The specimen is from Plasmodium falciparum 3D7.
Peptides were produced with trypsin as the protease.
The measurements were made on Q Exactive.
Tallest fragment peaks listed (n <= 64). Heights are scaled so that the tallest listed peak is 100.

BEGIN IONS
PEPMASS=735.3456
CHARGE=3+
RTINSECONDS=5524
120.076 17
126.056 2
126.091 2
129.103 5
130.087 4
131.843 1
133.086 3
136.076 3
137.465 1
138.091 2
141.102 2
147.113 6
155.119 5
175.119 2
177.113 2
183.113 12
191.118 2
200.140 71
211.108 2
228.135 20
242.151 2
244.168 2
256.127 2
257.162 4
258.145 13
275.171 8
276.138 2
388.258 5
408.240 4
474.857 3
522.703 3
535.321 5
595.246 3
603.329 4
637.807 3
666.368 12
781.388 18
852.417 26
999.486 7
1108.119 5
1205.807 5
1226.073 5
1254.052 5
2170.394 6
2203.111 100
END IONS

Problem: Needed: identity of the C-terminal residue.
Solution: K, that is, lysine.

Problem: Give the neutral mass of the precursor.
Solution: 2203.015 Da, i.e. (m/z − 1.00728) × 3.

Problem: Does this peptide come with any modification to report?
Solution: Yes: oxidation on M5.

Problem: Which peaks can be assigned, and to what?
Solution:
147.113 y1 +K
275.171 y2 +Q
138.091 y2++
388.258 y3 +I
535.321 y4 +F
666.368 y5 +M
781.388 y6 +D
852.417 y7 +A
999.486 y8 +F
228.135 b2 +NL
129.103 y1-H2O
130.087 y1-NH3
257.162 y2-H2O
258.145 y2-NH3
211.108 b2-NH3
200.140 a2
242.151 int(IQ)
276.138 int(M(+15.99)K)

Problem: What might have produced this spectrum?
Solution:
- NLSDM(+15.99)KEIEEFADMFIQK (firm)

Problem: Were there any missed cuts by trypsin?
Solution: 1 missed: after K6.

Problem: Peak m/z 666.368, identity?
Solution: m/z 666.368: y5, the last 5 residues (MFIQK), charge 1+.